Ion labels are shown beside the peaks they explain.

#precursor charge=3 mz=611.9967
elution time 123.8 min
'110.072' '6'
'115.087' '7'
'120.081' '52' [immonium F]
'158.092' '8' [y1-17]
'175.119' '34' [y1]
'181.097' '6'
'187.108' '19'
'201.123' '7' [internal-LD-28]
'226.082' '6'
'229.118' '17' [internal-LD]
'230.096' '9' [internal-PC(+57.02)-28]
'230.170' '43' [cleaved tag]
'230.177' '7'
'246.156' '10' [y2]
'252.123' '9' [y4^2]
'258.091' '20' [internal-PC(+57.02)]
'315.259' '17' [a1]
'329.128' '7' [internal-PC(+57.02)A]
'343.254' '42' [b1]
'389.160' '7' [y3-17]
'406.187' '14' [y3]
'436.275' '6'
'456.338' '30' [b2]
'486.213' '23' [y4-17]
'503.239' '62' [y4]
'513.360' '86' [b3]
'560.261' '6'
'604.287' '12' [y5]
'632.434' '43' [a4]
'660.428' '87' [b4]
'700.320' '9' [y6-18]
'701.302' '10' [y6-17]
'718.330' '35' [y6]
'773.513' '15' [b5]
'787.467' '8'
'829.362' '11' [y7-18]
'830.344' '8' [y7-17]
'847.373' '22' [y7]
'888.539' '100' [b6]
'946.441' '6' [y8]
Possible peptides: {"(+229.16)-LLGFLDVENTPC(+57.02)AR": "99%"}
Molecular formula: C78[13C]4H133N20[15N]O24S
Calculated mass: 1832.9658 Da
Precursor error: +1.4 ppm
Intensity explained: 92%
Bonds covered: 13 of 13
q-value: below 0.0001
Protein's organism: Homo sapiens
Measured neutral mass: 1832.968 Da
Order not fixed by the main ion series: none

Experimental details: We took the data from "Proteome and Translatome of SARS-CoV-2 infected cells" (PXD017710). Organism: Homo sapiens. Sample details: run type: fraction series; material: cells; fraction: 6. The enzyme used for digestion was trypsin. Measured on Q Exactive HF (HCD).